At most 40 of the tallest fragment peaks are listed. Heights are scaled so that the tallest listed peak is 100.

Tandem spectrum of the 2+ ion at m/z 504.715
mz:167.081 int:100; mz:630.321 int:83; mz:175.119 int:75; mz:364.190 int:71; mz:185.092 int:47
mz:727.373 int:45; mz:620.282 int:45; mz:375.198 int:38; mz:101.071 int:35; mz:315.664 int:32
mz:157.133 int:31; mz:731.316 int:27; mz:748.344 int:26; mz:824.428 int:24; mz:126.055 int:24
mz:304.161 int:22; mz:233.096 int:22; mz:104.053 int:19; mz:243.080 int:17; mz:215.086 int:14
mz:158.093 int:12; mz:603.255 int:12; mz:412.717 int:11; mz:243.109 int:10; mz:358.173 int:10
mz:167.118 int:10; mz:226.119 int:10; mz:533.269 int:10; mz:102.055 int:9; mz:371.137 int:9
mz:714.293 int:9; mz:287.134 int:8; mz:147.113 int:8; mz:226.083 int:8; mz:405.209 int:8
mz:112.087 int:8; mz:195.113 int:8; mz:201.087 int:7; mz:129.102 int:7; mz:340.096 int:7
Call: EMQNMAER
Chance of being right: 0.99
Modified residues: none; Elemental formula: C38H65N13O15S2; Calculated monoisotopic mass: 1007.4165 Da; Matched intensity: 40%; Cleavages seen: 5 of 7; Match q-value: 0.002; Source protein: Ryanodine receptor (RyR, Q24498); Organism: Drosophila melanogaster; Residues whose order the peaks leave open: E1-M2, N4-M5
Fragment ions:
mz:167.081 int:100 <?>; mz:630.321 int:83 <?>; mz:175.119 int:75 <y1+>; mz:364.190 int:71 <?>; mz:185.092 int:47 <?>
mz:727.373 int:45 <?>; mz:620.282 int:45 <y5+>; mz:375.198 int:38 <y3+>; mz:101.071 int:35 <imm(Q)>; mz:315.664 int:32 <?>
mz:157.133 int:31 <?>; mz:731.316 int:27 <y6-NH3+>; mz:748.344 int:26 <y6+>; mz:824.428 int:24 <?>; mz:126.055 int:24 <?>
mz:304.161 int:22 <y2+>; mz:233.096 int:22 <a2+>; mz:104.053 int:19 <imm(M)>; mz:243.080 int:17 <b2-H2O+>; mz:215.086 int:14 <?>
mz:158.093 int:12 <y1-NH3+>; mz:603.255 int:12 <y5-NH3+>; mz:412.717 int:11 <?>; mz:243.109 int:10 <?>; mz:358.173 int:10 <y3-NH3+>
mz:167.118 int:10 <?>; mz:226.119 int:10 <?>; mz:533.269 int:10 <?>; mz:102.055 int:9 <a1+>; mz:371.137 int:9 <b3-H2O+>
mz:714.293 int:9 <?>; mz:287.134 int:8 <y2-NH3+>; mz:147.113 int:8 <?>; mz:226.083 int:8 <?>; mz:405.209 int:8 <?>
mz:112.087 int:8 <imm(R-NH3)>; mz:195.113 int:8 <?>; mz:201.087 int:7 <?>; mz:129.102 int:7 <?>; mz:340.096 int:7 <?>
Probably co-isolated: ALPPPQTER/2 at m/z 504.78, with 405.21: y3+, 533.27: y4+, 630.32: y5+, 727.37: y6+, 824.43: y7+

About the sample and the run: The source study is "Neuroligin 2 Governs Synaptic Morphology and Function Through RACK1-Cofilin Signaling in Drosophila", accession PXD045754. Organism: Drosophila melanogaster. The sample: extract: affinity pull-down. Digestion enzyme: trypsin. Fragment spectra were generated by HCD and measured on Q Exactive.